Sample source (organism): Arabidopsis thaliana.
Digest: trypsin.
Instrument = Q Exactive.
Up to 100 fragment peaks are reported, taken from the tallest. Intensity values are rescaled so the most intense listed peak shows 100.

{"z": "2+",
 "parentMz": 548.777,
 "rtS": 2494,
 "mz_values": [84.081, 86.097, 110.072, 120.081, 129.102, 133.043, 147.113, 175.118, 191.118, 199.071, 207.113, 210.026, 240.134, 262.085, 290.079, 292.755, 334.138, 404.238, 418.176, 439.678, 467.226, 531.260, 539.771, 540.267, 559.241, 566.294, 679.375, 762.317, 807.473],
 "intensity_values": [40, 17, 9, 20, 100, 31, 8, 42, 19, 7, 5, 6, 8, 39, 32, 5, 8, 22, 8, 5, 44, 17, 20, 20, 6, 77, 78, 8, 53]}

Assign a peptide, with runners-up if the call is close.
C[+57.0215]EKLVYER
Confidence in the match: 0.99

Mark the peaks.
679.375: y5; 566.294: y4; 807.473: y6; 467.226: y3; 175.118: y1; 84.081: imm K-17; 262.085: a2; 290.079: b2; 133.043: a1; 404.238: y6(2+); 540.267: prec-17(2+); 539.771: prec-18(2+); 531.260: b4; 86.097: imm L/I; 418.176: b3

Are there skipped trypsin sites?
The sequence shows 1: after K3.